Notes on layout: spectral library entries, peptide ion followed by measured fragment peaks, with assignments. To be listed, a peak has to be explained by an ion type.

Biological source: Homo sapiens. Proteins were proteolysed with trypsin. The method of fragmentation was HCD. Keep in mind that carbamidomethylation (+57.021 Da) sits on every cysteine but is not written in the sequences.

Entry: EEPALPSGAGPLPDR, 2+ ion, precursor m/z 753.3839
966.50=100 [y10]  169.10=26 [int(PA)]
282.18=23 [int(PAL)]  624.34=19 [y13++]
338.14=14 [b3-H2O]  483.75=11 [y10++]
540.27=11 [b5]  409.17=11 [b4-H2O]
427.18=8 [b4]  175.12=6 [y1]
259.09=6 [b2]  141.10=6 [int(PA-CO)]
1079.58=5 [y11]  1247.68=5 [y13]
387.20=4 [y3]  231.10=4 [a2]
869.45=4 [y9]  654.35=4 [y6]
356.15=4 [b3]  949.49=4 [y10-NH3]
411.22=4 [int(EPAL)]  512.27=4 [a5]
782.41=2 [y8]  241.08=2 [b2-H2O]
365.22=2 [int(GPLP)]  1150.64=2 [y12]
Chance of being right: 0.99

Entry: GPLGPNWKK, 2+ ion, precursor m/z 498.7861
729.40=100 [y6]  155.08=100 [b2]
127.09=98 [a2]  842.49=54 [y7]
672.38=32 [y5]  129.10=21 [y1-H2O]
147.11=18 [y1]  470.28=16 [y8++]
268.17=16 [b3]  325.19=13 [b4]
250.16=13 [b3-H2O]  212.10=11 [int(PN)]
130.09=10 [y1-NH3]  240.17=10 [a3]
275.21=9 [y2]  455.20=5 [int(GPNW)]
398.18=5 [int(PNW)]  461.28=5 [y3]
315.18=5 [int(WK)]  526.28=4 [int(PNWK)]
712.38=4 [y6-NH3]  297.19=4 [a4]
Chance of being right: 0.99

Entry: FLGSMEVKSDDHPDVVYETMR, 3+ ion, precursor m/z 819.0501
233.16=100 [a2]  120.08=94 [imm. F]
1097.99=66 [y19++]  1109.53=66 [y9]
732.66=46 [y19+++ 13C]  261.16=39 [b2]
699.31=28 [y5]  897.45=28 [y7]
555.27=28 [y9++]  110.07=25 [imm. H]
770.36=24 [y20+++ 13C]  846.89=24 [y14++ 13C]
798.38=24 [y6]  896.42=23 [y15++ 13C]
732.33=22 [y19+++]  1026.47=20 [y17++ 13C]
846.39=20 [y14++]  960.45=18 [b17++]
213.09=17 [int(PD)]  895.92=17 [y15++]
782.34=15 [y13++]  1012.48=15 [y8]
1346.60=14 [b12]  1025.96=14 [y17++]
136.08=14 [imm. Y]  770.03=13 [y20+++]
1246.59=13 [y10]  175.12=12 [y1]
312.16=10 [int(PDV)]
Chance of being right: 0.99

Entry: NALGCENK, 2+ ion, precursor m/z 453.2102
607.25=100 [y5]  158.09=88 [a2]
720.33=78 [y6]  186.09=61 [b2]
129.10=40 [y1-H2O]  299.17=15 [b3]
261.16=14 [y2]  147.11=10 [y1]
Chance of being right: 0.95